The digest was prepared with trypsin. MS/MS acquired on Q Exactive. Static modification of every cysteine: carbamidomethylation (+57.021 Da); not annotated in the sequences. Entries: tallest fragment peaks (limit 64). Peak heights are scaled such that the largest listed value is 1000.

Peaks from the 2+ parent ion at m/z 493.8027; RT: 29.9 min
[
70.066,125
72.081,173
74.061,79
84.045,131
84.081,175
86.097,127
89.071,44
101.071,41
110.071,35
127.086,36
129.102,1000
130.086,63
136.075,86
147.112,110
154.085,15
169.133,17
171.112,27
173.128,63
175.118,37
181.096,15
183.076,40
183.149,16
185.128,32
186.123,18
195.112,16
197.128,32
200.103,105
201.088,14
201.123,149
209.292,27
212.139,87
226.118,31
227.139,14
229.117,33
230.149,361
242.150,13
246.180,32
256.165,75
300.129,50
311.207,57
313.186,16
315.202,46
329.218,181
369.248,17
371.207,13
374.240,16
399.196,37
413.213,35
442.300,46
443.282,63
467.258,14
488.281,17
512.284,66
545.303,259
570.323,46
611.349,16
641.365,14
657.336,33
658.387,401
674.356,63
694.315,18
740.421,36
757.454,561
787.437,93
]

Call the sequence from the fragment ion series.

The precursor at m/z 493.8027 with charge 2+ has a neutral mass of 985.591 Da.

y ladder, starting at 19.018 for water plus a proton, read from the C-terminus:
y1 147.112: +128.094 = K
y2 246.180: +99.068 = V
y3 374.240: +128.060 = Q
y4 488.281: +114.041 = N
y5 545.303: +57.022 = G
y6 658.387: +113.084 = L/I
y7 757.454: +99.067 = V
The whole peptide (MH+) lies 229.14 above the last y ion, matching a gap consistent with K + T

b series, read from the N-terminus, starting from a proton (1.007):
b2 230.149: +229.142 = a gap consistent with K + T
b3 329.218: +99.069 = V
b4 442.300: +113.082 = L/I

Together the steps give [229.142 Da]VLGNQVK, with each open stretch written as its mass. Mass does not tell L from I, so L stands for either.

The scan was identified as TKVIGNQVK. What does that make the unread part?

- TK: calculated 229.143, observed 229.142
Whole peptide: calculated 985.592 Da, measured 985.591.

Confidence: very high
Matched peaks: 72.081 [imm V], 74.061 [a1], 84.045 [imm Q-NH3], 84.081 [imm K-NH3], 86.097 [imm L/I], 101.071 [imm Q], 129.102 [y1-H2O], 130.086 [y1-NH3], 147.112 [y1], 171.112 [internal IG], 212.139 [b2-H2O], 230.149 [b2], 246.180 [y2], 300.129 [internal GNQ], 311.207 [b3-H2O], 329.218 [b3], 374.240 [y3], 399.196 [internal GNQV], 413.213 [internal IGNQ], 442.300 [b4], 443.282 [y8++], 488.281 [y4], 545.303 [y5], 641.365 [y6-NH3], 658.387 [y6], 740.421 [y7-NH3], 757.454 [y7]